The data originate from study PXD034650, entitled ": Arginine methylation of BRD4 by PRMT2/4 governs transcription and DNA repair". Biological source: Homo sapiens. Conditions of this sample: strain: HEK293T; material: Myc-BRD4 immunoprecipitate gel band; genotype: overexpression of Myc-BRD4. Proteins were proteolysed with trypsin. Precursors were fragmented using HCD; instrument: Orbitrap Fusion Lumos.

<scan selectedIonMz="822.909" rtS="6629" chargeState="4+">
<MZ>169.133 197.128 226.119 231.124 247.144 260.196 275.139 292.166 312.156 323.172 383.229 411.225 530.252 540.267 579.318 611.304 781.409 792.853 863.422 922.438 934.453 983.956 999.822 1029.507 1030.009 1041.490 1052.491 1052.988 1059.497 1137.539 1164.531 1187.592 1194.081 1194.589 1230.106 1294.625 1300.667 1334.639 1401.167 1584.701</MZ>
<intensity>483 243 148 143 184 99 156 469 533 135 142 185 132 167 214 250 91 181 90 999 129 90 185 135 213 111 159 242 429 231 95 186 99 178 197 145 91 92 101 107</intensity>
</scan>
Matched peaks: 260.196 (y2), 579.318 (y5), 922.438 (y8), 1059.497 (y9), 530.252 (y9^2), 1187.592 (y10), 1300.667 (y11), 983.956 (y16^2), 1052.491 (y17^2), 1137.539 (y19^2), 1194.081 (y20^2), 1401.167 (y24^2), 934.453 (y24^3), 999.822 (y26^3), 292.166 (b2), 1041.490 (y9-H2O), 1334.639 (y23-H2O^2), 275.139 (b2-NH3), 169.133 (internal PV-CO), 197.128 (internal PV), 312.156 (internal PVD), 411.225 (internal PVDV), 540.267 (internal PVDVE), 611.304 (internal PVDVEA), 1052.988 (y17^2 iso1), 1194.589 (y20^2 iso1)
ID: YKPVDVEALGLHDYC[Carbamidomethyl]DIIKHPMDMSTIK (prob. 0.90)
Calculated mass: 3287.6029 Da
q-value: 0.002
Source protein: Bromodomain-containing protein 4 (BRD4, O60885)
Species: Homo sapiens
Observed mass: 3287.607 Da
Specificity: one end was not made by the enzyme